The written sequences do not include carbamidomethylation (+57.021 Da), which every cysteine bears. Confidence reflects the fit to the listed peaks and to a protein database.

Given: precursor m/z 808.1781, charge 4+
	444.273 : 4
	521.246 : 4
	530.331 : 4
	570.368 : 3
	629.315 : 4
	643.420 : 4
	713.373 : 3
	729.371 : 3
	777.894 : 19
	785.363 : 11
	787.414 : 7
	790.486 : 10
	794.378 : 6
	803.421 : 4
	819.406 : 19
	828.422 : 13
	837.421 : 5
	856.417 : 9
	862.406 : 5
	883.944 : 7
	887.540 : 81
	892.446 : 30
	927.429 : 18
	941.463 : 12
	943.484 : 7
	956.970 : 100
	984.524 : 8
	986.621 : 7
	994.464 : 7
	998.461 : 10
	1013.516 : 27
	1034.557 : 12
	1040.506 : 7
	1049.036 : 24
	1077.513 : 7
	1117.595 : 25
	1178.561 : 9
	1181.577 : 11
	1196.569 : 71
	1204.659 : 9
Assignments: 530.331 y5+, 643.420 y6+, 790.486 y7+, 887.540 y8+, 444.273 y8++, 986.621 y9+, 1204.659 y11+, 862.406 b7+, 713.373 b12++, 777.894 b13++, 828.422 b14++, 892.446 b15++, 956.970 b16++, 1013.516 b17++, 1049.036 b18++, 1181.577 b10-H2O+, 819.406 b14-H2O++, 883.944 b15-NH3++, 1040.506 b18-NH3++, 570.368 PFLVL internal
Leading candidate: FQEAKEELSHLLETQELAM[Oxidation]VPFLVLGNK, probable
Modifications: oxidation on M19
Calculated mass: 3228.6741 Da
Explained intensity: 62%
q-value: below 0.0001
Measured neutral mass: 3228.683 Da

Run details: The study covers Homo sapiens and Toxoplasma gondii RH. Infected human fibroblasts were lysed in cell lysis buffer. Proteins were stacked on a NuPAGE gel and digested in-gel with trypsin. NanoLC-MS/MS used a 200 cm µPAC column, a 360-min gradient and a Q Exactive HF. Proteolytic enzyme: trypsin. Acquisition instrument: Q Exactive HF.